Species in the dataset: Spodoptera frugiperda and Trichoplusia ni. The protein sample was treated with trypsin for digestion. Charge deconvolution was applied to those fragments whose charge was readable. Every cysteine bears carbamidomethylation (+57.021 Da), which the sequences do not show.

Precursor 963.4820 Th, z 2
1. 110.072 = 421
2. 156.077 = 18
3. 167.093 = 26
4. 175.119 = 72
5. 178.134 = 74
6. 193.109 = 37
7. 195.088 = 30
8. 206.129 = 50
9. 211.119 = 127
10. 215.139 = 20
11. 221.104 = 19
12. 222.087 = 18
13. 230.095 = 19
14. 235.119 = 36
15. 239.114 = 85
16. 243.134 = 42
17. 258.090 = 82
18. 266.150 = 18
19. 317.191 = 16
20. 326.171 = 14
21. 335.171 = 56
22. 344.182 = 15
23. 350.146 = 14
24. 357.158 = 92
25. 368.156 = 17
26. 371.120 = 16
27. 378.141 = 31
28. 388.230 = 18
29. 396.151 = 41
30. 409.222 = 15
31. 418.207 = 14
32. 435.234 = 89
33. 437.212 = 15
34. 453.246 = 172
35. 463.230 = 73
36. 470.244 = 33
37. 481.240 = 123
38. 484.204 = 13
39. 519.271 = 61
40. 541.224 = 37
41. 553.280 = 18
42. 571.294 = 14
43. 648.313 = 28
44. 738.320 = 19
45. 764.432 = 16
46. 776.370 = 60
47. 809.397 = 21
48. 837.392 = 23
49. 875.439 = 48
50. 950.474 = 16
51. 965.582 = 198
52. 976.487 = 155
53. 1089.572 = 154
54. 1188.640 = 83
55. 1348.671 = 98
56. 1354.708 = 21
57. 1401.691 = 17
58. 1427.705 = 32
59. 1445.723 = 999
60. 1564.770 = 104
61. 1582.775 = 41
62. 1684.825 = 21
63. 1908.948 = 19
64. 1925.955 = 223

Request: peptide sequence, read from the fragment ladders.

The uncharged mass of the precursor at m/z 963.4820 (2+) is 1924.949 Da.

The y series is read from the C-terminus and starts from water plus a proton (19.018):
y1 175.119: +156.101 = R
y3 317.191: +142.072 = possibly A + A
y4 388.230: +71.039 = A
y5 519.271: +131.041 = M
y6 648.313: +129.042 = E
y7 776.370: +128.057 = Q
y8 875.439: +99.069 = V
y9 976.487: +101.048 = T
y10 1089.572: +113.085 = L/I
y11 1188.640: +99.068 = V
y12 1348.671: +160.031 = C(+57.02)
y13 1445.723: +97.052 = P
y14 1582.775: +137.052 = H
MH+ exceeds the last y ion by 343.18, corresponding to unidentified residues

Reading the b ions from the N-terminus, with a proton (1.007) as the start:
b2 243.134: +242.127 = maybe E + L/I, or K + N; order not shown
b3 344.182: +101.048 = T
b4 481.240: +137.058 = H
b6 738.320: +257.080 = maybe C(+57.02) + P; order not shown
b7 837.392: +99.072 = V
b8 950.474: +113.082 = L/I

The steps fix [242.127]THPCVLTVQEMA[142.072]R, where a mass stands for residues that they leave open. I and L are not distinguished.

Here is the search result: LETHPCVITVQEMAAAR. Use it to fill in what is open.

242.127: LE, 242.127 by calculation
142.072: AA, 142.074 by calculation
Whole peptide: calculated 1924.950 Da, measured 1924.949.

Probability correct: 0.99
Marked peaks:
- immonium H, 110.072
- y1, 175.119
- internal TH-CO, 211.119
- a2, 215.139
- internal TH-H2O, 221.104
- internal PC-CO, 230.095
- internal HP, 235.119
- internal TH, 239.114
- b2, 243.134
- internal PC, 258.090
- y3, 317.191
- b3-H2O, 326.171
- b3, 344.182
- internal ETH-H2O, 350.146
- internal PCV, 357.158
- internal ETH, 368.156
- y4, 388.230
- a4, 453.246
- b4-H2O, 463.230
- internal PCVI, 470.244
- b4, 481.240
- y5, 519.271
- internal PCVIT, 571.294
- y6, 648.313
- b6, 738.320
- y7, 776.370
- a7, 809.397
- b7, 837.392
- y8, 875.439
- b8, 950.474
- y9, 976.487
- y10, 1089.572
- y11, 1188.640
- y12, 1348.671
- y13-H2O, 1427.705
- y13, 1445.723
- y14-H2O, 1564.770
- y14, 1582.775
- precursor, 1925.955